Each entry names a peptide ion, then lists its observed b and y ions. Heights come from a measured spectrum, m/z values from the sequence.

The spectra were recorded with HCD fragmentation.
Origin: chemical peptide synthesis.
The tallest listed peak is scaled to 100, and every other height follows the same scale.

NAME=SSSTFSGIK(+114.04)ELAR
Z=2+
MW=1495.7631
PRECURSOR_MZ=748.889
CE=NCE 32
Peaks
175.071 12 "b2"
175.119 8 "y1"
246.156 9 "y2"
262.103 2 "b3"
359.240 9 "y3"
363.151 5 "b4"
422.256 1 "y6^2"
450.767 3 "y7^2"
488.283 14 "y4"
494.283 7 "y8^2"
510.219 2 "b5"
567.817 8 "y9^2"
597.251 1 "b6"
618.341 5 "y10^2"
661.857 6 "y11^2"
705.373 2 "y12^2"
730.421 36 "y5"
767.357 1 "b8"
843.505 13 "y6"
900.526 59 "y7"
987.558 100 "y8"
1134.627 47 "y9"
1235.674 11 "y10"
1322.706 7 "y11"

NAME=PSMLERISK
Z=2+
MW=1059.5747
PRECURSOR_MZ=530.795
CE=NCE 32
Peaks
147.113 24 "y1"
185.092 47 "b2"
234.145 15 "y2"
316.133 16 "b3"
357.684 7 "b6^2"
429.217 2 "b4"
438.752 14 "y7^2"
457.742 9 "b8^2"
482.268 19 "y8^2"
503.330 13 "y4"
632.373 25 "y5"
714.360 5 "b6"
745.457 44 "y6"
827.444 7 "b7"
876.497 64 "y7"
914.476 9 "b8"
963.529 100 "y8"

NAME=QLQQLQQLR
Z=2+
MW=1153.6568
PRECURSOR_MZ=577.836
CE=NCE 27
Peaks
175.119 29 "y1"
242.150 33 "b2"
288.203 26 "y2"
370.208 31 "b3"
393.235 2 "y6^2"
416.262 52 "y3"
457.264 12 "y7^2"
498.267 7 "b4"
513.806 3 "y8^2"
544.320 100 "y4"
611.351 3 "b5"
657.404 78 "y5"
739.410 3 "b6"
785.463 83 "y6"
913.521 98 "y7"
1026.605 10 "y8"

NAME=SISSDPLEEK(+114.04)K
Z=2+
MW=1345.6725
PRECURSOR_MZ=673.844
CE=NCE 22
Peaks
147.113 19 "y1"
201.123 40 "b2"
288.155 12 "b3"
389.251 6 "y2"
429.240 6 "y6^2"
486.753 5 "y7^2"
490.214 31 "b5"
518.293 10 "y3"
573.786 94 "y9^2"
760.420 6 "y5"
829.394 7 "b8"
857.473 86 "y6"
972.500 20 "y7"
1059.532 20 "y8"
1146.564 100 "y9"
1200.574 9 "b10"

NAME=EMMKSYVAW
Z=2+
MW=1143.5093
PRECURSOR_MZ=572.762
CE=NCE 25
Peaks
205.097 100 "y1"
261.090 7 "b2"
276.134 62 "y2"
375.203 2 "y3"
392.131 2 "b3"
520.226 1 "b4"
607.258 1 "b5"
753.393 5 "y6"
770.321 5 "b6"
869.390 24 "b7"
884.433 14 "y7"
940.427 37 "b8"
1015.474 1 "y8"

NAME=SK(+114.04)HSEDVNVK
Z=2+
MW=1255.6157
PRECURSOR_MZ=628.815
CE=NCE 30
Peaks
147.113 31 "y1"
246.181 13 "y2"
330.177 32 "b2"
360.224 12 "y3"
459.293 26 "y4"
464.230 53 "y8^2"
467.236 23 "b3"
506.228 14 "b8^2"
554.268 8 "b4"
555.762 13 "b9^2"
574.320 9 "y5"
585.299 15 "y9^2"
683.311 6 "b5"
703.362 14 "y6"
790.394 49 "y7"
798.338 21 "b6"
897.406 18 "b7"
927.453 100 "y8"
1011.449 32 "b8"
1110.517 25 "b9"

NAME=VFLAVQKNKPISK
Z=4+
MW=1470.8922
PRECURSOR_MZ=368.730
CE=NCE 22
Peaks
147.113 2 "y1"
222.644 3 "y4^2"
234.145 3 "y2"
247.144 7 "b2"
371.564 7 "y10^3"
407.761 3 "y7^2"
409.259 56 "y11^3"
431.265 2 "b4"
444.282 6 "y4"
458.282 54 "y12^3"
471.790 7 "y8^2"
521.324 23 "y9^2"
556.843 100 "y10^2"
613.385 20 "y11^2"
686.420 3 "y6"
814.515 2 "y7"

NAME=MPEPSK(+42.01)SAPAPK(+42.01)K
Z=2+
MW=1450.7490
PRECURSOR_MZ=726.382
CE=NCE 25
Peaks
147.113 12 "y1"
229.101 16 "b2"
317.218 5 "y2"
358.143 76 "b3"
414.271 83 "y3"
455.196 2 "b4"
484.231 2 "b9^2"
485.308 4 "y4"
499.287 3 "y9^2"
542.228 2 "b5"
547.814 98 "y10^2"
582.361 45 "y5"
612.335 22 "y11^2"
653.398 12 "y6"
660.862 100 "y12^2"
712.333 11 "b6"
740.430 28 "y7"
799.365 5 "b7"
870.403 18 "b8"
910.536 5 "y8"
967.455 1 "b9"
997.568 6 "y9"
1038.492 42 "b10"
1094.620 84 "y10"
1135.545 1 "b11"
1223.663 16 "y11"
1305.651 8 "b12"
1320.716 7 "y12"

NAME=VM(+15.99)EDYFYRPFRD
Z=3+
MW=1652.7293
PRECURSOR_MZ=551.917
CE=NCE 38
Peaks
134.045 12 "y1"
247.111 5 "b2"
290.146 3 "y2"
345.688 3 "y5^2"
427.219 10 "y6^2"
437.214 3 "y3"
491.181 4 "b4"
500.754 14 "y7^2"
534.267 42 "y4"
582.285 100 "y8^2"
639.799 36 "y9^2"
704.320 72 "y10^2"
777.838 16 "y11^2"

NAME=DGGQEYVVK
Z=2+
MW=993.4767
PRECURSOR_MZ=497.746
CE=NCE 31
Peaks
147.113 100 "y1"
173.056 68 "b2"
230.077 24 "b3"
246.181 93 "y2"
345.250 39 "y3"
358.136 12 "b4"
383.211 7 "y6^2"
440.232 1 "y8^2"
487.178 11 "b5"
508.313 61 "y4"
637.356 100 "y5"
650.242 6 "b6"
765.414 28 "y6"
822.436 53 "y7"
879.457 11 "y8"

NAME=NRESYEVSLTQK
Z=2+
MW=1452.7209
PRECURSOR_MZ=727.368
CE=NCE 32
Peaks
147.113 56 "y1"
271.151 6 "b2"
275.171 44 "y2"
376.219 88 "y3"
439.704 6 "b7^2"
483.220 19 "b8^2"
576.335 38 "y5"
590.286 19 "b10^2"
650.289 6 "b5"
779.332 100 "b6"
878.400 81 "b7"
965.432 100 "b8"
1078.516 75 "b9"
1179.564 62 "b10"
1307.623 31 "b11"

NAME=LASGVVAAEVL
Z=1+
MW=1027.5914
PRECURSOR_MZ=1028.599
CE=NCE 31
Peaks
185.128 6 "b2"
231.170 5 "y2"
329.182 21 "b4"
428.250 100 "b5"
502.287 5 "y5"
527.319 64 "b6"
598.356 59 "b7"
669.393 43 "b8"
798.436 55 "b9"
897.504 8 "b10"